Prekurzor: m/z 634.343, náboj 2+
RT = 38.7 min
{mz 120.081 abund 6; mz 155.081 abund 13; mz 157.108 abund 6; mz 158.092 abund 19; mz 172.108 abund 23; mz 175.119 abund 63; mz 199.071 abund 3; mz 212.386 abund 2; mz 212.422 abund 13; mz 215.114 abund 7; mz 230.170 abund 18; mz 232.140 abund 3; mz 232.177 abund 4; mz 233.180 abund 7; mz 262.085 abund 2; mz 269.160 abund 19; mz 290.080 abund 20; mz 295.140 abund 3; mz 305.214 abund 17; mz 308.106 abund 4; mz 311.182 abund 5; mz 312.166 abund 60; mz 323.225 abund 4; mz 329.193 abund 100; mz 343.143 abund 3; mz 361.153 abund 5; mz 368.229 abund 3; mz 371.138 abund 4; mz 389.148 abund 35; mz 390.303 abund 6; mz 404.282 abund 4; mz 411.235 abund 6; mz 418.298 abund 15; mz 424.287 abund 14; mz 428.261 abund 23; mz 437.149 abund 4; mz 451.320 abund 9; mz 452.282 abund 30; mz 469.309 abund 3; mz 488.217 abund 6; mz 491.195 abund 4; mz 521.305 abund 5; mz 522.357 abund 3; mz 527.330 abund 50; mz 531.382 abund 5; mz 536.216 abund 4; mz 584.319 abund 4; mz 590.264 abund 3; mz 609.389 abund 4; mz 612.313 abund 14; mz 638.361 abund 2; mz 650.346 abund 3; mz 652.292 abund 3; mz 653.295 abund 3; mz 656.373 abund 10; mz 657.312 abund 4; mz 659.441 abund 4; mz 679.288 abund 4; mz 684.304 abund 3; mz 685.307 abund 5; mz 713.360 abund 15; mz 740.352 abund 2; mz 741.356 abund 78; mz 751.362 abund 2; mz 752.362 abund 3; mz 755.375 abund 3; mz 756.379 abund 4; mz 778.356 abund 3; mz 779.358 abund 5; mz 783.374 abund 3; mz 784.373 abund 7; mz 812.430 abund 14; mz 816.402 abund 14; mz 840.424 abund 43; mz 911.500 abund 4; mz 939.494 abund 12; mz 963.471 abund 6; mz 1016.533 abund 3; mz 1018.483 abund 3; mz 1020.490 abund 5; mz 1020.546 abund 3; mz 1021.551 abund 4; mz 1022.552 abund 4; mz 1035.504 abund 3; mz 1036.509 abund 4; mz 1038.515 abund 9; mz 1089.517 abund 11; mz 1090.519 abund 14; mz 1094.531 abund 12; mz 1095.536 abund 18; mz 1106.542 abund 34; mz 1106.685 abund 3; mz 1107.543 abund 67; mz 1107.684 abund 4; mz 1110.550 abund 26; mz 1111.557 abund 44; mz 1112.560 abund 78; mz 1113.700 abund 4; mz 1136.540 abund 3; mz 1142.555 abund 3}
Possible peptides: {"(+304.21)-FC(+57.02)EVVPGR": "99%"}
PTMs: a TMTpro tag on the N-terminus and carbamidomethylation on C2
Molecular formula: C50[13C]7H91N13[15N]2O15S
Calculated mass: 1266.6715 Da
Share of listed intensity explained: 54%
Cleavages seen: 7 of 7
Protein match: Inositol-3-phosphate synthase 1 (Isyna1, Q6AYK3)
Organism: Rattus norvegicus
Peak assignments: 329.193 -> y3, 741.356 -> b3, 175.119 -> y1, 312.166 -> y3-17, 527.330 -> y5, 840.424 -> b4, 389.148 -> int C(+57.02)EV, 452.282 -> b1, 428.261 -> y4, 290.080 -> int C(+57.02)E, 158.092 -> y1-17, 305.214 -> cleaved tag, 713.360 -> a3, 812.430 -> a4, 612.313 -> b2, 816.402 -> y7, 424.287 -> a1, 155.081 -> int PG, 939.494 -> b5, 656.373 -> y6, 215.114 -> y2-17, 488.217 -> int C(+57.02)EVV, 120.081 -> imm. F, 157.108 -> y1-18, 411.235 -> y4-17, 311.182 -> y3-18, 584.319 -> a2, 911.500 -> a5, 371.138 -> int C(+57.02)EV-18, 232.140 -> y2, 638.361 -> y6-18, 262.085 -> int C(+57.02)E-28

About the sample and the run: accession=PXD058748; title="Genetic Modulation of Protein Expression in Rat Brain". Derived from Rattus norvegicus. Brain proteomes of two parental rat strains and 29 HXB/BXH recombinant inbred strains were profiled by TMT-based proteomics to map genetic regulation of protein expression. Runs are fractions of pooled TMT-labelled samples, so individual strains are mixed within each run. The sample: material: whole brain. Digestion was done with trypsin. Mass spectrometer Orbitrap Fusion, fragmentation HCD.